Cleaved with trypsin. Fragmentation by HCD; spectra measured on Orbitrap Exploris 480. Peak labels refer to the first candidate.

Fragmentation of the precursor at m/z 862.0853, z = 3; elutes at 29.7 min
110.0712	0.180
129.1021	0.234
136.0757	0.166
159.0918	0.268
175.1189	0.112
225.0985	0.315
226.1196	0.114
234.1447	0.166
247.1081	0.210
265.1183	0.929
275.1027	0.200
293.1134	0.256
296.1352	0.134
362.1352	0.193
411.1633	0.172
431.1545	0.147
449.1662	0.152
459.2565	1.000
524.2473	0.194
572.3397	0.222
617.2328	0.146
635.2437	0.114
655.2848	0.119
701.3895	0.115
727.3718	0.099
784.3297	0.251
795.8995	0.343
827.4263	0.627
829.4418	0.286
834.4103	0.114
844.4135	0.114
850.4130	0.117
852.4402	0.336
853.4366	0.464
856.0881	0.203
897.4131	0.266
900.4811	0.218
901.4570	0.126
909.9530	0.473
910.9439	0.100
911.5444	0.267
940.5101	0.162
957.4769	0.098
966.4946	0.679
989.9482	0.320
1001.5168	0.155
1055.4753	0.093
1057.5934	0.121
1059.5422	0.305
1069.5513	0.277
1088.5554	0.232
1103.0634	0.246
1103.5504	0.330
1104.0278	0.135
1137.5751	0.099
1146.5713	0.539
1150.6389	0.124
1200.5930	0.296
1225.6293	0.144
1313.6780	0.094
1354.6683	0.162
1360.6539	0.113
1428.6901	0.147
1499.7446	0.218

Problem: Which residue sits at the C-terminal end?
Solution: The residue is lysine (K).

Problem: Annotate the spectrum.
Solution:
m/z 234.1447: y2
m/z 459.2565: y4
m/z 572.3397: y5
m/z 701.3895: y6
m/z 829.4418: y8
m/z 900.4811: y9
m/z 1001.5168: y10
m/z 1088.5554: y11
m/z 1225.6293: y12
m/z 1354.6683: y13
m/z 727.3718: y14++
m/z 795.8995: y15++
m/z 852.4402: y16++
m/z 909.9530: y17++
m/z 966.4946: y18++
m/z 1059.5422: y19++
m/z 1103.0634: y20++
m/z 1146.5713: y21++
m/z 293.1134: b2
m/z 129.1021: y1-H2O
m/z 957.4769: y18-H2O++
m/z 1137.5751: y21-H2O++
m/z 275.1027: b2-H2O
m/z 362.1352: b3-H2O
m/z 449.1662: b4-H2O
m/z 635.2437: b5-H2O
m/z 265.1183: a2
m/z 856.0881: parent-H2O+++
m/z 225.0985: HS internal
m/z 226.1196: PQ internal
m/z 110.0712: Imm-H
m/z 136.0757: Imm-Y
m/z 159.0918: Imm-W

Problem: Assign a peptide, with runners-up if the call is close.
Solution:
1. EYSSWLDIHVEHSTAGAELPQSK (99%)